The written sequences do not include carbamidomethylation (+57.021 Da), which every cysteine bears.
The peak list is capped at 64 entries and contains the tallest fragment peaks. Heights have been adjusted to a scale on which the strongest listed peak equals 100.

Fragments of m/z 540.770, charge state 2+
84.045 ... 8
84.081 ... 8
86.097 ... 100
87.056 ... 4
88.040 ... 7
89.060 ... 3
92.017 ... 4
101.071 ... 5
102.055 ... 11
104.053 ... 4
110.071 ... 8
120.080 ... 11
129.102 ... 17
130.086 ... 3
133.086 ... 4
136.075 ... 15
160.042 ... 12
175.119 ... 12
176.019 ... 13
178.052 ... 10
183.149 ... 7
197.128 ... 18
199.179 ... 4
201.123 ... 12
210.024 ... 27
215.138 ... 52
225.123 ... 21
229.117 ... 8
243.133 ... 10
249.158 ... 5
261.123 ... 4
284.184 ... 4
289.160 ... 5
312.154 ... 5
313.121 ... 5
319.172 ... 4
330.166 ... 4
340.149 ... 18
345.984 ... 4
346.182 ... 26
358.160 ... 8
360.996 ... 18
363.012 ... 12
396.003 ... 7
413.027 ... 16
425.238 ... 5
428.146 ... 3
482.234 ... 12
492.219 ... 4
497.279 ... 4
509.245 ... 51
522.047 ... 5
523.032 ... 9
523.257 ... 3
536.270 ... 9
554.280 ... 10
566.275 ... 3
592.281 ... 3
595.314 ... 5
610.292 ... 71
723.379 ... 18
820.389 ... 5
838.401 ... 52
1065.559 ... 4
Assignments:
* 175.119 = y1+
* 289.160 = y2+
* 346.182 = y3+
* 509.245 = y4+
* 610.292 = y5+
* 723.379 = y6+
* 838.401 = y7+
* 243.133 = b2+
* 358.160 = b3+
* 492.219 = y4-NH3+
* 592.281 = y5-H2O+
* 820.389 = y7-H2O+
* 225.123 = b2-H2O+
* 340.149 = b3-H2O+
* 554.280 = b5-H2O+
* 102.055 = a1+
* 215.138 = a2+
* 330.166 = a3+
* 201.123 = internal LD-CO
* 229.117 = internal LD
* 84.045 = immonium E-H2O
* 86.097 = immonium L/I
* 87.056 = immonium N
* 88.040 = immonium D
* 136.075 = immonium Y
Likeliest peptide: ELDLTYGNR
Match probability: 99%
Modified residues: none | Chemical formula: C46H73N13O17 | Calculated monoisotopic mass: 1079.5247 Da | Species: Homo sapiens | Specificity: one end was not made by the enzyme | Stretches of unproven order: E1-L2

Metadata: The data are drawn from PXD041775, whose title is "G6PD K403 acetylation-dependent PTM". The sample comes from Homo sapiens. Recorded for this sample: strain: HEK293T; material: immunoprecipitated Flag-tagged G6PD (gel band); extract: anti-Flag immunoprecipitation, in-gel tryptic digest. Enzyme used for proteolysis: trypsin. Run on Q Exactive, fragmented with HCD.